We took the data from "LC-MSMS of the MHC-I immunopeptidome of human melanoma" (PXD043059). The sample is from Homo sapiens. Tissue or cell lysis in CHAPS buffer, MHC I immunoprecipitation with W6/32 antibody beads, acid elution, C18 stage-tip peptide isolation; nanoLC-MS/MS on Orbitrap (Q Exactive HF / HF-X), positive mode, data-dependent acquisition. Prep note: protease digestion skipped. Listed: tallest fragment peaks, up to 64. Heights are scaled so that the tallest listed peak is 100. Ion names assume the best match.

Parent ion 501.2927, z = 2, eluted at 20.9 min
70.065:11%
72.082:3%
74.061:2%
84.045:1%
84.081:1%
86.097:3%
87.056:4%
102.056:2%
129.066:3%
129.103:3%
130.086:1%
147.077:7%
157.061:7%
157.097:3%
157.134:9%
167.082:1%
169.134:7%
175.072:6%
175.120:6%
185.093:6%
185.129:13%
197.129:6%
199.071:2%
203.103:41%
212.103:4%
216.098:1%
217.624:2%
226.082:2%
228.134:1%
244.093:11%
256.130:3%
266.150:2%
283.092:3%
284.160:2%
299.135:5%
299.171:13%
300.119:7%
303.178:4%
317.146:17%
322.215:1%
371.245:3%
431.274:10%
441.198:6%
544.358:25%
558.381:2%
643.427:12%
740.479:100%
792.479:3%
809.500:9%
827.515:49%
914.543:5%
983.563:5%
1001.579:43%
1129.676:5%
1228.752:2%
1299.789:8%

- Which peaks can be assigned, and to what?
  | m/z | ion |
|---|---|
| 175.120 | y1 |
| 303.178 | y2 |
| 431.274 | y3 |
| 544.358 | y4 |
| 643.427 | y5 |
| 322.215 | y5++ |
| 740.479 | y6 |
| 827.515 | y7 |
| 914.543 | y8 |
| 175.072 | b2 |
| 809.500 | y7-H2O |
| 157.061 | b2-H2O |
| 244.093 | b3-H2O |
| 147.077 | a2 |
| 1001.579 | parent |
| 157.097 | internal-SP-CO |
| 167.082 | internal-SP-H2O |
| 169.134 | internal-PV-CO |
| 185.093 | internal-SP |
| 197.129 | internal-PV |
| 266.150 | internal-SPV-H2O |
| 284.160 | internal-SPV |
| 70.065 | imm P |
| 72.082 | imm V |
| 84.045 | imm Q-NH3 |
| 84.081 | imm K-NH3 |
| 86.097 | imm L/I |

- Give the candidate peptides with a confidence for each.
  #1 SSSPVLKQR - confident